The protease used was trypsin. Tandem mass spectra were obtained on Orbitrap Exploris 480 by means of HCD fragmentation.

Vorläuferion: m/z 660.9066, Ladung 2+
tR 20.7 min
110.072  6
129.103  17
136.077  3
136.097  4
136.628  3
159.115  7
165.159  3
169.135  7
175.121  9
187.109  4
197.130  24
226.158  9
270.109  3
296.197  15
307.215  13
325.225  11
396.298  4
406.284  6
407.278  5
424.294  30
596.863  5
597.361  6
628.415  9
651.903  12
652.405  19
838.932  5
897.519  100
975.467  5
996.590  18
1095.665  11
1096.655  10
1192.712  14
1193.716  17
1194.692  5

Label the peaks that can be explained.
* 175.121 = y1 +R
* 628.415 = y5
* 897.519 = y8 +PGD
* 996.590 = y9 +V
* 1095.665 = y10 +V
* 1192.712 = y11 +P
* 596.863 = y11^2
* 226.158 = b2 +KP
* 325.225 = b3 +V
* 424.294 = b4 +V
* 307.215 = b3-18
* 406.284 = b4-18
* 396.298 = a4
* 651.903 = parent-18^2
* 169.135 = PV-28 internal
* 197.130 = PV internal
* 270.109 = PGD internal
* 296.197 = PVV internal
* 597.361 = y11^2 M+1
* 652.405 = parent-18^2 M+1
* 1193.716 = y11 M+1

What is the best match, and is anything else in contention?
KPVVPGDQLVLR (99%)

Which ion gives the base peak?
That peak, m/z 897.519, is y8: the last 8 residues (PGDQLVLR), charge 1+.